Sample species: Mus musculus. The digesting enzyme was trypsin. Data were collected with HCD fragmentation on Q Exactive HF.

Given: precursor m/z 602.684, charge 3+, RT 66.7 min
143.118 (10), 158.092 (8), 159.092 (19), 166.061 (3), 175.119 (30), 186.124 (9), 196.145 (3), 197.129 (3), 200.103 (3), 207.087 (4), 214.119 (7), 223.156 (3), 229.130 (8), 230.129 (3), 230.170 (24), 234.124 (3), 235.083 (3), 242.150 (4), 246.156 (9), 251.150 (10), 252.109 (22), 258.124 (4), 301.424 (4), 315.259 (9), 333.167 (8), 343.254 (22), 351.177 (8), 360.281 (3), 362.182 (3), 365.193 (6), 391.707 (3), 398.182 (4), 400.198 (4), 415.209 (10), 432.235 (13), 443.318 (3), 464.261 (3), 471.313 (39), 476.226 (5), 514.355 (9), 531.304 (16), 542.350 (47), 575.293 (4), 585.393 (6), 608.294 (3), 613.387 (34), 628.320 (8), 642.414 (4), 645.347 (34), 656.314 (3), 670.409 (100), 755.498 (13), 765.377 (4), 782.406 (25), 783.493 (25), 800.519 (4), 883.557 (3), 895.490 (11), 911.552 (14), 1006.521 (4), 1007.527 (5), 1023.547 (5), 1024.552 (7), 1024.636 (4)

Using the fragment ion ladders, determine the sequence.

The neutral mass calculated from the precursor m/z 602.684 and charge 3+ is 1805.030 Da.

y ladder (C-terminus first), start = water + proton (19.018):
y1 175.119: +156.101 = R
y2 246.156: +71.037 = A
y3 432.235: +186.079 = W
y4 531.304: +99.069 = V
y5 645.347: +114.043 = N
y6 782.406: +137.059 = H
y7 895.490: +113.084 = L/I
y8 1023.547: +128.057 = Q
From the end of the y ladder to the whole peptide (MH+): 782.49 = an unresolved gap

The b series goes from the N-terminus, and its starting value is a proton (1.007):
b1 343.254: +342.247 = L/I with the terminal +229.16
b2 471.313: +128.059 = Q
b3 542.350: +71.037 = A
b4 613.387: +71.037 = A
b5 670.409: +57.022 = G
b6 783.493: +113.084 = L/I
b7 911.552: +128.059 = Q
b8 1024.636: +113.084 = L/I

Matched peptide: [+229.1629]-LQAAGIQLHNVWAR. Calculated mass: 1805.026 Da. Caveat: nothing in these steps tells L from I.

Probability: 99%
Fragment ions:
b5	670.409
b3	542.350
b2	471.313
y5	645.347
b4	613.387
y1	175.119
y6	782.406
b6	783.493
cleaved tag	230.170
internal-HN	252.109
b1	343.254
immonium W	159.092
y4	531.304
b7	911.552
a6	755.498
y3	432.235
y7	895.490
internal-LH	251.150
y3-NH3	415.209
a3	514.355
internal-NV-CO	186.124
a1	315.259
y2	246.156
y1-NH3	158.092
internal-HNV	351.177
y2-NH3	229.130
y5-NH3	628.320
internal-NV	214.119
internal-LHN	365.193
a4	585.393
y8	1023.547
y8-NH3 iso1	1007.527
y6-NH3	765.377
y8-NH3	1006.521
internal-IQ	242.150
b8	1024.636
internal-NVW	400.198
a5	642.414
internal-WA	258.124
a2	443.318
a7	883.557
y6^2	391.707
internal-LH-CO	223.156
internal-LHNV	464.261
internal-QA	200.103
internal-WA-CO	230.129